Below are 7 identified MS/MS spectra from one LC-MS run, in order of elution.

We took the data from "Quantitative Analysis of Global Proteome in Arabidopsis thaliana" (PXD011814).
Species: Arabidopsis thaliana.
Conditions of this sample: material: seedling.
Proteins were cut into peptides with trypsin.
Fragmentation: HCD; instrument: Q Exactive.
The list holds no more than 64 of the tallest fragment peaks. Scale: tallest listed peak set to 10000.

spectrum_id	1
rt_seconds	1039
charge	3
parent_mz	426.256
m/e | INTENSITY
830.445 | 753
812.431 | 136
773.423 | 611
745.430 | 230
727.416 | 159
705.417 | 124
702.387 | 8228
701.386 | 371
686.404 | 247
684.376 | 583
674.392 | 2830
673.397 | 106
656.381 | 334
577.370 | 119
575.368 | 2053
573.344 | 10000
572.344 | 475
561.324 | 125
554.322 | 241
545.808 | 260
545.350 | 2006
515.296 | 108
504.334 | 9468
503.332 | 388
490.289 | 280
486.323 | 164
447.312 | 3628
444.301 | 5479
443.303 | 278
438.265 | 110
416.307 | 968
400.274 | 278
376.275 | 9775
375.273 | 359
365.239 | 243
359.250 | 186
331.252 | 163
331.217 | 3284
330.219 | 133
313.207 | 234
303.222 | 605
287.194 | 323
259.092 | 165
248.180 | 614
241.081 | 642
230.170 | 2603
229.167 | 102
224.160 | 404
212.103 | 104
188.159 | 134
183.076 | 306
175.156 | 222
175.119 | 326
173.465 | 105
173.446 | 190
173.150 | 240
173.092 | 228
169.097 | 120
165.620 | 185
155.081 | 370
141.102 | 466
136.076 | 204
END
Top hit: [TMT6plex]-TLEEAGAK[TMT6plex]
Conf.: 0.99
Fragment matches: 224.160 [y2++], 230.170 [cleaved tag], 241.081 [internal EE-H2O], 259.092 [internal EE], 303.222 [a1], 331.217 [b1], 359.250 [y1-NH3], 376.275 [y1], 416.307 [a2], 444.301 [b2], 447.312 [y2], 486.323 [y3-H2O], 504.334 [y3], 545.350 [a3], 573.344 [b3], 575.368 [y4], 674.392 [a4], 684.376 [b4-H2O], 686.404 [y5-H2O], 702.387 [b4], 745.430 [a5], 773.423 [b5], 812.431 [b6-H2O], 830.445 [b6]

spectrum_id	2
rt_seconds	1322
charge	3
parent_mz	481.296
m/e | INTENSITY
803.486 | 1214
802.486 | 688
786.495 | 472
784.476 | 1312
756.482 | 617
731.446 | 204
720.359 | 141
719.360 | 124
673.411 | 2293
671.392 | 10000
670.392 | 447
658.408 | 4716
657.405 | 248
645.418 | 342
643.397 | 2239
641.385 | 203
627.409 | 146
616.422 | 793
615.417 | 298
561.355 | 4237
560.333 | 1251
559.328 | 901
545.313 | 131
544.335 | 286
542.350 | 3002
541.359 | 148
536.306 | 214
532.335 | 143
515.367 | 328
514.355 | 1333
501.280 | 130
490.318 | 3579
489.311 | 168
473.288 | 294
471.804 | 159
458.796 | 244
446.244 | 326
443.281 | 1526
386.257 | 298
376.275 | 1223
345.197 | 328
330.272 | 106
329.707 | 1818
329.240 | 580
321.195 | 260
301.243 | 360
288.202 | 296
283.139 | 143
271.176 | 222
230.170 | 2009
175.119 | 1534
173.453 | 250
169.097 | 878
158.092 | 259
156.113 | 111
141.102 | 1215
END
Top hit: [TMT6plex]-VGGVEIPANK[TMT6plex]
Conf.: 0.99
Fragment matches: 141.102 [internal PA-CO], 169.097 [internal PA], 230.170 [cleaved tag], 283.139 [internal PAN], 301.243 [a1], 321.195 [y4-NH3++], 329.240 [b1], 329.707 [y4++], 376.275 [y1], 386.257 [b2], 443.281 [b3], 473.288 [y2-NH3], 490.318 [y2], 514.355 [a4], 542.350 [b4], 561.355 [y3], 641.385 [y4-NH3], 643.397 [a5], 658.408 [y4], 671.392 [b5], 756.482 [a6], 784.476 [b6]

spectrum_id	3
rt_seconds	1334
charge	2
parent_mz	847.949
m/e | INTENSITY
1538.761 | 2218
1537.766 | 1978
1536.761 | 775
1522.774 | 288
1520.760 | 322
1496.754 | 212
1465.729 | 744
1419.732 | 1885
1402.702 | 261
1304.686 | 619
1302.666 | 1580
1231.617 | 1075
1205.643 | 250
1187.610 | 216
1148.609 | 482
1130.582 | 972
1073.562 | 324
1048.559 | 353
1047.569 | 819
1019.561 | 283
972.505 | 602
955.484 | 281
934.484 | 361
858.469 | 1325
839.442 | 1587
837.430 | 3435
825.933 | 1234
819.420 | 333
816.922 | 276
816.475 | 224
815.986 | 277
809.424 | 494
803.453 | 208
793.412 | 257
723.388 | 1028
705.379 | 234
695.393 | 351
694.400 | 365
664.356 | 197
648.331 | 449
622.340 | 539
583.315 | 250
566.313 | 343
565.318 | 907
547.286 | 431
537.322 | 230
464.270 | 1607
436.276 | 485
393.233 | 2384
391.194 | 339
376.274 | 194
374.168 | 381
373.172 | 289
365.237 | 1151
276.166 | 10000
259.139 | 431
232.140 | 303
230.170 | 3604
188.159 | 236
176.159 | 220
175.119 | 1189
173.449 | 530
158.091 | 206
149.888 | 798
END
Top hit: [TMT6plex]-YATGTNPLTGVDTR
Conf.: 0.99
Fragment matches: 158.091 [y1-NH3], 175.119 [y1], 230.170 [cleaved tag], 259.139 [y2-NH3], 276.166 [y2], 365.237 [a1], 373.172 [internal TGVD], 374.168 [y3-NH3], 391.194 [y3], 393.233 [b1], 436.276 [a2], 464.270 [b2], 537.322 [a3], 547.286 [y5], 565.318 [b3], 622.340 [b4], 648.331 [y6], 695.393 [a5], 705.379 [b5-H2O], 723.388 [b5], 819.420 [b6-H2O], 837.430 [b6], 839.442 [parent-NH3++], 858.469 [y8], 934.484 [b7], 955.484 [y9-NH3], 972.505 [y9], 1047.569 [b8], 1073.562 [y10], 1130.582 [y11], 1148.609 [b9], 1205.643 [b10], 1231.617 [y12], 1302.666 [y13], 1402.702 [b12-NH3], 1419.732 [b12]

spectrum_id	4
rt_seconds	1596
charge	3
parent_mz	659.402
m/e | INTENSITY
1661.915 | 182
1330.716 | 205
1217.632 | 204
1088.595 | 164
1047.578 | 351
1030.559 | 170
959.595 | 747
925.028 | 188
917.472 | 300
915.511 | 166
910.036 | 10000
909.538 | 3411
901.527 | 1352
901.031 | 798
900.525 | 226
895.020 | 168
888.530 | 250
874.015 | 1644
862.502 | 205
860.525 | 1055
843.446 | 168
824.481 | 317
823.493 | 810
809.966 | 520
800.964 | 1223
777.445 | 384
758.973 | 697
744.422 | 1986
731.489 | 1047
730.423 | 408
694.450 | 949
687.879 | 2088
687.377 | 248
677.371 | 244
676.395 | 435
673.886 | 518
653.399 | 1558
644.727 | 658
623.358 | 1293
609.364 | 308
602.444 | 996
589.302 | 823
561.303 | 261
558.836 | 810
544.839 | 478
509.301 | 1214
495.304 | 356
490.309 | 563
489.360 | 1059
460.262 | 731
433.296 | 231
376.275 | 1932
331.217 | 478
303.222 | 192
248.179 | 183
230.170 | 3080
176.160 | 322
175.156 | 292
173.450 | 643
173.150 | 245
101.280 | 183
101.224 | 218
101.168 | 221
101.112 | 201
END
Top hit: [TMT6plex]-TEEAK[TMT6plex]VEELIK[TMT6plex]
Conf.: 0.99
Protein's organism: Arabidopsis thaliana
Fragment matches: 230.170 [cleaved tag], 303.222 [a1], 331.217 [b1], 376.275 [y1], 460.262 [b2], 489.360 [y2], 509.301 [b5++], 558.836 [b6++], 561.303 [a3], 589.302 [b3], 602.444 [y3], 623.358 [b7++], 653.399 [parent-H2O+++], 687.879 [b8++], 694.450 [y8++], 731.489 [y4], 744.422 [b9++], 758.973 [y9++], 800.964 [b10++], 823.493 [y10++], 860.525 [y5], 959.595 [y6]

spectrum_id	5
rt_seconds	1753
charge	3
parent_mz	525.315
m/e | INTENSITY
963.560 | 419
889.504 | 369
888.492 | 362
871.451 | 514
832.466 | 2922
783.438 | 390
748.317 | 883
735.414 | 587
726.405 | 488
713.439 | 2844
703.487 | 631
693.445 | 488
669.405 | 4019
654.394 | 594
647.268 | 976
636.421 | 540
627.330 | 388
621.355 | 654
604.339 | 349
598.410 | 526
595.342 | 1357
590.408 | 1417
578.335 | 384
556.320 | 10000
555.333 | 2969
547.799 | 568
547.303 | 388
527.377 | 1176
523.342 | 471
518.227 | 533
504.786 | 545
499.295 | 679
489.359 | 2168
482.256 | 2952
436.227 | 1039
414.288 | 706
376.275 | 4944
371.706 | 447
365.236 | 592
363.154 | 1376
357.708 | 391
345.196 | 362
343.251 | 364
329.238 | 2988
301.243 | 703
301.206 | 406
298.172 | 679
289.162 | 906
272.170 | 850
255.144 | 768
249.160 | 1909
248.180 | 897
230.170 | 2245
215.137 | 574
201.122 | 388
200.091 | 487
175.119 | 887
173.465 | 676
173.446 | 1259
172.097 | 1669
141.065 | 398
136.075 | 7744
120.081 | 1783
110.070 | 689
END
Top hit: [TMT6plex]-DHLFELTLK[TMT6plex]
Conf.: 0.99
Fragment matches: 110.070 [imm(H)], 120.081 [imm(F)], 230.170 [cleaved tag], 298.172 [b3++], 345.196 [b1], 371.706 [b4++], 376.275 [y1], 436.227 [b5++], 482.256 [b2], 489.359 [y2], 590.408 [y3], 595.342 [b3], 703.487 [y4], 871.451 [b5]

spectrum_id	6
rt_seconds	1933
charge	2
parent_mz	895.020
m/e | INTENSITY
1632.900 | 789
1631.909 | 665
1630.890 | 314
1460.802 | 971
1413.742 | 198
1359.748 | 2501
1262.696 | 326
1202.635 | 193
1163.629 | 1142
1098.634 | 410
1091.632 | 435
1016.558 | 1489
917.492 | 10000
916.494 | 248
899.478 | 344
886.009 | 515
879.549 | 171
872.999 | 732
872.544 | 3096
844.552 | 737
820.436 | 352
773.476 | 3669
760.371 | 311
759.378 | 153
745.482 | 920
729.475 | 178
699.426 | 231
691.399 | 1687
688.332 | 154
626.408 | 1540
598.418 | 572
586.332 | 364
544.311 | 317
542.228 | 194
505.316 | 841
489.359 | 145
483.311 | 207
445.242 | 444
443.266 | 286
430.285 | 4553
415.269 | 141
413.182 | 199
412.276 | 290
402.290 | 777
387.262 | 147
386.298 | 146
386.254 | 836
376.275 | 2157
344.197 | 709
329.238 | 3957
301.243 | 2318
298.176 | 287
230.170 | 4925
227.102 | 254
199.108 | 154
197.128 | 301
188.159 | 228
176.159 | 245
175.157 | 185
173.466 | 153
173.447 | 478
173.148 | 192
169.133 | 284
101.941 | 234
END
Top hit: [TMT6plex]-VTPVFVPEWEK[TMT6plex]
Conf.: 0.99
Fragment matches: 169.133 [internal PV-CO], 197.128 [internal PV], 199.108 [internal TP], 227.102 [internal PE], 230.170 [cleaved tag], 298.176 [internal TPV], 301.243 [a1], 329.238 [b1], 344.197 [internal PVF], 376.275 [y1], 402.290 [a2], 412.276 [b2-H2O], 413.182 [internal PEW], 430.285 [b2], 443.266 [internal PVFV], 445.242 [internal TPVF], 505.316 [y2], 626.408 [b4], 691.399 [y3], 745.482 [a5], 773.476 [b5], 820.436 [y4], 844.552 [a6], 872.544 [b6], 886.009 [parent-H2O++], 899.478 [y5-H2O], 917.492 [y5], 1016.558 [y6], 1098.634 [b8], 1163.629 [y7], 1262.696 [y8], 1359.748 [y9], 1460.802 [y10]

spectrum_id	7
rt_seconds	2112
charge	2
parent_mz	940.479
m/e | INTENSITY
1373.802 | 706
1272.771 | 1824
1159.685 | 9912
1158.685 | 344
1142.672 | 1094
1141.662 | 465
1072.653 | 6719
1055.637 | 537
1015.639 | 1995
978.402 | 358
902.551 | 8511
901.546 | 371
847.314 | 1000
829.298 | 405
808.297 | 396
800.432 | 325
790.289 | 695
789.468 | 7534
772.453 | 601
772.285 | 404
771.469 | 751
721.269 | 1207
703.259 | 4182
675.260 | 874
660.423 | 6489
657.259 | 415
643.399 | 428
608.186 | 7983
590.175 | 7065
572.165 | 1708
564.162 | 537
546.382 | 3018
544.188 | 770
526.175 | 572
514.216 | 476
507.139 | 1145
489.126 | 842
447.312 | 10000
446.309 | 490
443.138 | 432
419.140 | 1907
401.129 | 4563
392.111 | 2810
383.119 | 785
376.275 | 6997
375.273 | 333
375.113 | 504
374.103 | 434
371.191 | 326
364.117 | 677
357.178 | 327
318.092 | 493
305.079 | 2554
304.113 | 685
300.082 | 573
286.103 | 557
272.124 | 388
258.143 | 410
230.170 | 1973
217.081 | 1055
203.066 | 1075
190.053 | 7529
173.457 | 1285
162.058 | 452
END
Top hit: [Acetyl]-M[Oxidation]DSDTLSGLLENVAK[TMT6plex]
Conf.: 0.99
Fragment matches: 162.058 [a1], 190.053 [b1], 203.066 [internal DS], 217.081 [internal DT], 230.170 [cleaved tag], 258.143 [internal LSG], 286.103 [internal SDT-H2O], 300.082 [internal DSD-H2O], 304.113 [internal SDT], 305.079 [b2], 318.092 [internal DSD], 357.178 [internal LEN], 364.117 [a3], 374.103 [b3-H2O], 376.275 [y1], 392.111 [b3], 419.140 [internal DSDT], 443.138 [b4-CH4SO], 447.312 [y2], 489.126 [b4-H2O], 507.139 [b4], 544.188 [b5-CH4SO], 546.382 [y3], 590.175 [b5-H2O], 608.186 [b5], 643.399 [y4-NH3], 660.423 [y4], 703.259 [b6-H2O], 721.269 [b6], 789.468 [y5], 790.289 [b7-H2O], 808.297 [b7], 847.314 [b8-H2O], 902.551 [y6], 978.402 [b9], 1015.639 [y7], 1055.637 [y8-NH3], 1072.653 [y8], 1159.685 [y9], 1272.771 [y10]